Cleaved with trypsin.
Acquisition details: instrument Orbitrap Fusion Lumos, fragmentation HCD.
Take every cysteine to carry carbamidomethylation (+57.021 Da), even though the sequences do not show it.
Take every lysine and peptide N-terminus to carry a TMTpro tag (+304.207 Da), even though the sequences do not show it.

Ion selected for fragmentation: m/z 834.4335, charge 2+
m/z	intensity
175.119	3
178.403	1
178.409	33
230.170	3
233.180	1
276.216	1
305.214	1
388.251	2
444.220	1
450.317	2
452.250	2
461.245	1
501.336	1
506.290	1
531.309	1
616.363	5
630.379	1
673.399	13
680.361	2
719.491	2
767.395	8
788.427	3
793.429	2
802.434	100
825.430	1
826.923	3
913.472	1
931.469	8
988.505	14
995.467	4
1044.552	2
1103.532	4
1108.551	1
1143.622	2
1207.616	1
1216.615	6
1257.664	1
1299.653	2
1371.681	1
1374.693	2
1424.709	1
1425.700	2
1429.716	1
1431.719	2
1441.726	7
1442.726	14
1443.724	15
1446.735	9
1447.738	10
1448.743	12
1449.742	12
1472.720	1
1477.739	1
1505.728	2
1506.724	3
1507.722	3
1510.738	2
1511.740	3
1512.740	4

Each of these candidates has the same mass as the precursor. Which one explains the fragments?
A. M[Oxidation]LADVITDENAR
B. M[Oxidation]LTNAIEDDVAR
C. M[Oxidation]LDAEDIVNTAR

It's C: M[Oxidation]LDAEDIVNTAR. How many b and y ions match? 4 for A, 4 for B and 12 for C.

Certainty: secure
Interpreted peaks:
- y1, 175.12
- tag ion, 305.21
- y4-NH3, 444.22
- b1, 452.25
- y4, 461.25
- b2-CH4SO, 501.34
- b3-CH4SO, 616.36
- y6, 673.40
- b3, 680.36
- y7, 788.43
- p-CH4SO^2, 802.43
- p-H2O^2, 825.43
- b6-CH4SO, 931.47
- y9, 988.51
- b6, 995.47
- b7-CH4SO, 1044.55
- y10, 1103.53
- b7, 1108.55
- b8-CH4SO, 1143.62
- b8, 1207.62
- y11, 1216.62
- b9-CH4SO, 1257.66